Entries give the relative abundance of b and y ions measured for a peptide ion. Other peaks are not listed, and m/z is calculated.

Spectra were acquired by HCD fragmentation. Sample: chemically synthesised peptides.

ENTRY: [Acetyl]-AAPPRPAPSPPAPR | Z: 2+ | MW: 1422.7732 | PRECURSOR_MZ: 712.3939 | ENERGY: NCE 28
Ion m/z|abundance|label
175.1190|240|y1
185.0921|80|b2
272.1717|210|y2
282.1448|100|b3
535.2987|450|b5
537.3143|250|y5
571.8251|70|y11++
620.3515|819|y12++
655.8701|140|y13++
703.3886|659|b7
721.3992|190|y7
887.4734|659|b9
889.4890|999|y9
1152.6160|559|b12
1249.6688|100|b13

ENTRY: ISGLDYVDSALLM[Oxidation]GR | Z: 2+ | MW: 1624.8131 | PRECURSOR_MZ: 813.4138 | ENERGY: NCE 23
Ion m/z|abundance|label
175.1190|30|y1
201.1234|80|b2
232.1404|220|y2
258.1448|160|b3
371.2289|180|b4
379.1758|240|y3
486.2558|330|b5
492.2599|320|y4
605.3439|290|y5
628.3030|20|y11++
649.3192|250|b6
676.3810|170|y6
684.8450|30|y12++
713.3558|170|y13++
748.3876|340|b7
756.8718|220|y14++
763.4131|310|y7
863.4146|140|b8
878.4400|999|y8
950.4465|40|b9
977.5084|599|y9
1021.4836|110|b10
1134.5677|120|b11
1140.5718|330|y10
1247.6519|60|b12
1255.5988|440|y11
1394.6873|50|b13
1425.7042|50|y13
1512.7363|20|y14

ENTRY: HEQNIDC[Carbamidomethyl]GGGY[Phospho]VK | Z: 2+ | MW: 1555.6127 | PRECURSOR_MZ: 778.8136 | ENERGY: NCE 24
Ion m/z|abundance|label
147.1128|340|y1
246.1812|90|y2
267.1088|999|b2
395.1674|120|b3
509.2103|190|b4
622.2944|509|b5
710.2842|140|y12++
737.3213|829|b6
820.3059|669|y7
897.3519|110|b7
935.3329|679|y8
1048.4169|170|y9
1162.4598|300|y10
1290.5184|150|y11
1311.4460|150|b11
1410.5144|310|b12
1419.5610|150|y12

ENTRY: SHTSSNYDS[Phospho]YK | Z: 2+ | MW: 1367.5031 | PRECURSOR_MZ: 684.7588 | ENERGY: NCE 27
Ion m/z|abundance|label
147.1128|70|y1
225.0982|999|b2
310.1761|90|y2
326.1459|210|b3
413.1779|30|b4
477.1745|40|y3
614.2529|20|b6
641.2428|70|y10++
755.2648|20|y5
777.3162|50|b7
869.3077|30|y6
892.3431|60|b8
956.3397|60|y7
1043.3717|160|y8
1144.4194|470|y9